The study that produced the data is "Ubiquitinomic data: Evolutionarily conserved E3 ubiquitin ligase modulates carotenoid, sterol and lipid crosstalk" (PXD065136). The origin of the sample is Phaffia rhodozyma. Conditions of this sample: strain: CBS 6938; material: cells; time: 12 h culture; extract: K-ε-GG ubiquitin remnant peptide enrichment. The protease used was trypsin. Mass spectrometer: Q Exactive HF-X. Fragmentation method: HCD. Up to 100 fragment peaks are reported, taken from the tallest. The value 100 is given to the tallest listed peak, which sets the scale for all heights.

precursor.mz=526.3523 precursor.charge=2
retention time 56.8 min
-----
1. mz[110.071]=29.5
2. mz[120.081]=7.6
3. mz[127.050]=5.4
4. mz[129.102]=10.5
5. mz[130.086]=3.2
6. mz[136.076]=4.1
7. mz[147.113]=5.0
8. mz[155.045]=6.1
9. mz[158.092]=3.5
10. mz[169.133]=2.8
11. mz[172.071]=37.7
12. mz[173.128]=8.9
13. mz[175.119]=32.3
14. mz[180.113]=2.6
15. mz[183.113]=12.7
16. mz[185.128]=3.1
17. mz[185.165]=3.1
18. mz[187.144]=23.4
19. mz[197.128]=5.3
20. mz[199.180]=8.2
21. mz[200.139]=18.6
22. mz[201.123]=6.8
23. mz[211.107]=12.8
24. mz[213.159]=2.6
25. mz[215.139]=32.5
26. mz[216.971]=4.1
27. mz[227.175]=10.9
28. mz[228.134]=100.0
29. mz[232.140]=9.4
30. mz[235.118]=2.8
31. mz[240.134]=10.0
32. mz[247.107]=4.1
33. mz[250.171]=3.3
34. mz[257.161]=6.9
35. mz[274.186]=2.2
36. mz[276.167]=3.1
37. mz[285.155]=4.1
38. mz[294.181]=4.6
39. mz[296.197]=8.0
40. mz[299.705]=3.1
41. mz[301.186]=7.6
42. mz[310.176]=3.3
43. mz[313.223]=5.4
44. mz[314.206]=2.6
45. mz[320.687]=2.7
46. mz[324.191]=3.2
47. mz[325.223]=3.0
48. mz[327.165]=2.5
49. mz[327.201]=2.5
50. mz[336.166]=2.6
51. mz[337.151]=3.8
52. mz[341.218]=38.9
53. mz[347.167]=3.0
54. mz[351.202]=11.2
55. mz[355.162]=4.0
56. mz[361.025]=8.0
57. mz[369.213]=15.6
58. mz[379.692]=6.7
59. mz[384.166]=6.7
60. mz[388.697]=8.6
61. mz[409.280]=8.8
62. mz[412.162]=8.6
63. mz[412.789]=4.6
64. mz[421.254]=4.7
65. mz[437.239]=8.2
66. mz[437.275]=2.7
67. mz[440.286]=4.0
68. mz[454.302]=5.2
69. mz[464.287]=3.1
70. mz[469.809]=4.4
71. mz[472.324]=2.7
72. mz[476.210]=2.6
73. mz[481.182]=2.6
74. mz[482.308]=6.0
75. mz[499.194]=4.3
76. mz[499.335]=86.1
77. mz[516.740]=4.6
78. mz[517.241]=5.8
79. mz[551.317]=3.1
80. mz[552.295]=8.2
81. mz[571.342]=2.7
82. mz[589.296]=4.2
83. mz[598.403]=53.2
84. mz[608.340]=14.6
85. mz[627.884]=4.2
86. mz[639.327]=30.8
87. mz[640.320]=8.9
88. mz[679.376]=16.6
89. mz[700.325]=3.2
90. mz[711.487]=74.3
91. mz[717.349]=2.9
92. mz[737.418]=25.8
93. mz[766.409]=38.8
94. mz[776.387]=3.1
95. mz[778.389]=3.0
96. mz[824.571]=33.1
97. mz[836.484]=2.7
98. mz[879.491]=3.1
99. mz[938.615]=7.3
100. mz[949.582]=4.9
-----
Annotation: 228.134 = b2; 499.335 = y4; 711.487 = y6; 598.403 = y5; 341.218 = b3; 824.571 = y7; 175.119 = y1; 200.139 = a2; 211.107 = b2-NH3; 227.175 = internal IL; 409.280 = internal LVPV; 199.180 = internal IL-CO; 296.197 = internal VPV; 938.615 = y8; 482.308 = y4-NH3; 313.223 = a3; 197.128 = internal VP; 454.302 = b4; 412.789 = y7++; 469.809 = y8++; 440.286 = internal NILV; 158.092 = y1-NH3; 250.171 = y4++; 324.191 = b3-NH3; 299.705 = y5++; 185.165 = internal LV-CO; 325.223 = internal PVK; 169.133 = internal VP-CO; 437.275 = b4-NH3; 213.159 = internal LV
Top candidate: LNILVPVKR (secure, 98%)
Elemental formula: C49H90N14O11
Precursor mass error: -1.2 ppm
Share of listed intensity explained: 49%
Source protein: Probable electron transfer flavoprotein subunit beta (A0A0F7SLP4)
Measured neutral mass: 1050.690 Da
Order taken from the database: P6-K8
Likely also present: GNISAGSLGFK/2 at m/z 525.78, with 147.113 = y1; 172.071 = b2; 285.155 = b3; 294.181 = y2; 351.202 = y3; 464.287 = y4; 551.317 = y5; 608.340 = y6; 679.376 = y7; 766.409 = y8; 879.491 = y9